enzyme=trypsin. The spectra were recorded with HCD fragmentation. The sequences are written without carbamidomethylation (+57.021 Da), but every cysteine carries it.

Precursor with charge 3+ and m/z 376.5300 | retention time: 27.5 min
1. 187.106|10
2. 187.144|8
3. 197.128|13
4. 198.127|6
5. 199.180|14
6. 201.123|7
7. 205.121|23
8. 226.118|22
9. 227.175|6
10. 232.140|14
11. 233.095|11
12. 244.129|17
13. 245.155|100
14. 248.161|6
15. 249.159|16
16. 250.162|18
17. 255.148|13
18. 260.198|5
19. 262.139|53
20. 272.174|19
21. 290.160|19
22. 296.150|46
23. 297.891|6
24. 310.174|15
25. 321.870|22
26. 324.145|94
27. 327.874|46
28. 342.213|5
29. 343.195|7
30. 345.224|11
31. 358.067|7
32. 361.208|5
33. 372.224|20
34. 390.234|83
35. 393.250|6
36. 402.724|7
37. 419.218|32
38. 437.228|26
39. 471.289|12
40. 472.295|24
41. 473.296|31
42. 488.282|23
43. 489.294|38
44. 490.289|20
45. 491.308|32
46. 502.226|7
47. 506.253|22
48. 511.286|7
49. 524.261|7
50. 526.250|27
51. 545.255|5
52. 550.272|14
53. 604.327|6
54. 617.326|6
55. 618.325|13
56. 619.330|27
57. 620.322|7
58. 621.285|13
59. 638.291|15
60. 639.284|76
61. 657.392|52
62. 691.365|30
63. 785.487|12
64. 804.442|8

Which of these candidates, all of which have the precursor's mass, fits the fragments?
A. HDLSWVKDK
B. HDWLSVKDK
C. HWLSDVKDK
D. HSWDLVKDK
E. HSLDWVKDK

Pick C, HWLSDVKDK.

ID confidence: good
Labelled peaks: {"245.155": "y4^2", "324.145": "b2", "390.234": "y3", "639.284": "b5", "262.139": "y2", "296.150": "a2", "419.218": "b3-18", "691.365": "y6", "437.228": "b3", "506.253": "b4-18", "372.224": "y3-18", "244.129": "y2-18", "471.289": "y4-18", "187.106": "y3-17^2", "804.442": "y7", "201.123": "internal-LS", "524.261": "b4", "343.195": "internal-DVK", "502.226": "internal-WLSD", "402.724": "y7^2", "604.327": "y5"}